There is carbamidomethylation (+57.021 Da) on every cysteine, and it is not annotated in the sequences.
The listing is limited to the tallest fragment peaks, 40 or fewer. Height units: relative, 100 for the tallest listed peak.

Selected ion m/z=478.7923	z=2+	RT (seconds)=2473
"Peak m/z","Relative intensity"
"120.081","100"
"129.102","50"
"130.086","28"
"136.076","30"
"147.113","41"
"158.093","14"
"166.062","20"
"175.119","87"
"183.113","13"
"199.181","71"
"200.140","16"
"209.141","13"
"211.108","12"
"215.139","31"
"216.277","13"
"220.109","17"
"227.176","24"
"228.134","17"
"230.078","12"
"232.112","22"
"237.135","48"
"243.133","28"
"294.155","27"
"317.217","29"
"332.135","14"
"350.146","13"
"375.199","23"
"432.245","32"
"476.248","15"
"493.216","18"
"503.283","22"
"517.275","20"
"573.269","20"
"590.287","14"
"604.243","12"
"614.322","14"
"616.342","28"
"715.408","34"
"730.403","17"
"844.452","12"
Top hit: LIVQAN[+0.9840]GIK, probability 0.99
Mods: deamidation on N6
Elemental formula: C43H77N11O13
Precursor error: -0.2 ppm
Matched intensity: 31%
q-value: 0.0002
Species: Proteus mirabilis
Neutral mass: 955.570 Da
Marked peaks: {"y1-H2O": 129.102, "y1-NH3": 130.086, "y1": 147.113, "a2": 199.181, "b2": 227.176, "y3": 317.217, "y4": 432.245, "y5": 503.283, "y6-NH3": 614.322, "y7": 730.403}

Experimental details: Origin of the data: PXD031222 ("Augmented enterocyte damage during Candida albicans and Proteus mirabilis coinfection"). The study covers Candida albicans and Proteus mirabilis HI4320. Digestion enzyme: trypsin. For these measurements the instrument was Q Exactive HF.